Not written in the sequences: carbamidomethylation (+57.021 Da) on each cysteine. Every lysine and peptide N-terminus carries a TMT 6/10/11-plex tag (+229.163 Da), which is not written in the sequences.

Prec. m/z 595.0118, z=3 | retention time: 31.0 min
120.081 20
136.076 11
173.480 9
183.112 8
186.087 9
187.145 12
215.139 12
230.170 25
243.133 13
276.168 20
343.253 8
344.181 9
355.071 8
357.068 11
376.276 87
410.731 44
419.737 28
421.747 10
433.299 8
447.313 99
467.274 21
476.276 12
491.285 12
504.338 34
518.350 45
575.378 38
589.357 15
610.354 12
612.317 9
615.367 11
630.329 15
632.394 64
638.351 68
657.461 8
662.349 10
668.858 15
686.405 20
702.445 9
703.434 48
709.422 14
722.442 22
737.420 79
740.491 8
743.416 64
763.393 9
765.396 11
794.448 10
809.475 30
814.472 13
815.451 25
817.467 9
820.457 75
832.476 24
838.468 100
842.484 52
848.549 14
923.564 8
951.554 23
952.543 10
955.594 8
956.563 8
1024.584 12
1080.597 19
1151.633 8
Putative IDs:
#1 GFGFVTLEANAAK: 0.99
Molecular formula: C77[13C]8H133N17[15N]2O22
Calculated monoisotopic mass: 1782.0082 Da
Error: +3.0 ppm
Matched intensity: 60%
Bonds covered: 10 of 12
Protein match: RRM domain-containing protein (CHLRE_09g392350v5, A0A2K3DDE6)
Protein positions: 45-57
Measured neutral mass: 1782.014 Da
What each peak is:
m/z 838.468: b6
m/z 447.313: y2
m/z 376.276: y1
m/z 737.420: b5
m/z 820.457: b6-H2O
m/z 638.351: b4
m/z 632.394: y4
m/z 703.434: y5
m/z 518.350: y3
m/z 230.170: tag ion
m/z 815.451: y6-NH3
m/z 832.476: y6
m/z 951.554: b7
m/z 686.405: y5-NH3
m/z 120.081: Imm-F
m/z 1080.597: b8
m/z 709.422: a5
m/z 814.472: y6-H2O
m/z 243.133: int. LE
m/z 491.285: b3
m/z 187.145: int. TL-CO
m/z 610.354: a4
m/z 215.139: int. TL
m/z 615.367: y4-NH3
m/z 186.087: int. AN
m/z 344.181: int. TLE
m/z 1151.633: b9

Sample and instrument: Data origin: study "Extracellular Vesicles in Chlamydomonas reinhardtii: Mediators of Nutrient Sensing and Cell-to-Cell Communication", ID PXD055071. Taxonomy: Chlamydomonas reinhardtii. Sample details: material: extracellular vesicles from culture medium. Peptides were produced with trypsin as the protease. Instrument and fragmentation method: Orbitrap Fusion, HCD.